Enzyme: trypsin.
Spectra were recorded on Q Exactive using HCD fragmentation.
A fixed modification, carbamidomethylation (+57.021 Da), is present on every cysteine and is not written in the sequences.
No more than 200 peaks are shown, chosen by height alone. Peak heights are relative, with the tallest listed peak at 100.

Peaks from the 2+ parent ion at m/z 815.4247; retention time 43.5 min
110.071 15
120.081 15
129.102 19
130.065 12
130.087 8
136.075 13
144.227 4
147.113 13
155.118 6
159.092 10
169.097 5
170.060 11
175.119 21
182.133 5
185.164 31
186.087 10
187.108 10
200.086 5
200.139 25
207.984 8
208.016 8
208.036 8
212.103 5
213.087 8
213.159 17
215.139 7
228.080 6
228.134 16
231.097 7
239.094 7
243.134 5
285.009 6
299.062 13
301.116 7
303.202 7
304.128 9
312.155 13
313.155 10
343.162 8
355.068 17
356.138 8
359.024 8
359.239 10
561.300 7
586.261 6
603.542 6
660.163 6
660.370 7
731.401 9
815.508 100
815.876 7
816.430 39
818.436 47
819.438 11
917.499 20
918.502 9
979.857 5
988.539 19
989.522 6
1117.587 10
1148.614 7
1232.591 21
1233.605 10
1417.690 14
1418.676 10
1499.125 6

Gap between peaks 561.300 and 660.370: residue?
Measured gap 99.070 versus residue mass 99.068: a match to valine (V).

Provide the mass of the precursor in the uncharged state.
Neutral mass: 1628.835 Da; formula: (m/z − 1.00728) × 2.

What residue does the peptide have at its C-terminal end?
That is arginine (R).

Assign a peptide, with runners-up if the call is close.
VIGQDEAVSAVSN(deam)AIR
Certainty: 98%
Next best: n/a

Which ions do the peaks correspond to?
y1 = 175.119, y3 = 359.239, y5 = 561.300, y6 = 660.370, y7 = 731.401, y8 = 818.436, y9 = 917.499, y10 = 988.539, y11 = 1117.587, y12 = 1232.591, y14 = 1417.690, b2 = 213.159, a2 = 185.164, internal GQD = 301.116, y8+i = 819.438, y9+i = 918.502, y12+i = 1233.605

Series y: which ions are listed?
y1, y3, y5, y6, y7, y8, y9, y10, y11, y12 and y14.